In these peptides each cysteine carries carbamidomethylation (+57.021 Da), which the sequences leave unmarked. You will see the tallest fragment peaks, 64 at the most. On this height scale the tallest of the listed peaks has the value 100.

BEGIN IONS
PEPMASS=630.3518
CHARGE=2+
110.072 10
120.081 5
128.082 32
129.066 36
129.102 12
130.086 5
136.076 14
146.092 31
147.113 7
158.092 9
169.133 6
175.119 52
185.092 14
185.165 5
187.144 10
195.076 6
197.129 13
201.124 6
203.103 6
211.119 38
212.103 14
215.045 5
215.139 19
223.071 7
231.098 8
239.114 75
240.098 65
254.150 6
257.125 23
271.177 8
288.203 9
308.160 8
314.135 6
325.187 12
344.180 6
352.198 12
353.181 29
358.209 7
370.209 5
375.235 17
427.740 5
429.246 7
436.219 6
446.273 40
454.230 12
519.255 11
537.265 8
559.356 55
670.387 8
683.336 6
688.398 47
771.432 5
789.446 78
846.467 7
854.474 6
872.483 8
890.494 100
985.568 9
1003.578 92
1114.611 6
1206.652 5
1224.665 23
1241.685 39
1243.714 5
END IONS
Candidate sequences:
- QQLTTEIASLR	99%
Modifications: none | Calculated mass: 1258.6881 Da | Mass error: +0.7 ppm | Share of listed intensity explained: 69% | Bond coverage: 9 of 10 | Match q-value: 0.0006 | Order not fixed by the main ion series: none
Matched peaks: 890.494 is y(8) | 1003.578 is y(9) | 789.446 is y(7) | 239.114 is b(2)-H2O | 240.098 is b(2)-NH3 | 559.356 is y(5) | 175.119 is y(1) | 688.398 is y(6) | 446.273 is y(4) | 353.181 is b(3)-NH3 | 257.125 is b(2) | 215.139 is internal-LT | 375.235 is y(3) | 185.092 is internal-TT-H2O | 197.129 is internal-LT-H2O | 352.198 is b(3)-H2O | 454.230 is b(4)-NH3 | 187.144 is internal-LT-CO | 985.568 is y(9)-H2O | 158.092 is y(1)-NH3 | 288.203 is y(2) | 670.387 is y(6)-H2O | 872.483 is y(8)-H2O | 271.177 is y(2)-NH3 | 231.098 is internal-TE | 358.209 is y(3)-NH3 | 429.246 is y(4)-NH3 | 683.336 is b(6)-H2O | 344.180 is internal-TEI | 1114.611 is y(10)-NH3 | 201.124 is internal-SL | 203.103 is internal-TT | 370.209 is b(3) | 771.432 is y(7)-H2O

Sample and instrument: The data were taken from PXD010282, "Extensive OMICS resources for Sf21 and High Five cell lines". Organisms in this study: Spodoptera frugiperda and Trichoplusia ni. Conditions of this sample: strain: Sf21; material: cells; extract: tryptic peptides, high pH reversed-phase prefractionated; method: MaxQuant Andromeda peak list, HCD FTMS. The proteins were cleaved with trypsin. The peak lists were processed by MaxQuant, which moves fragments of known charge to their 1+ m/z.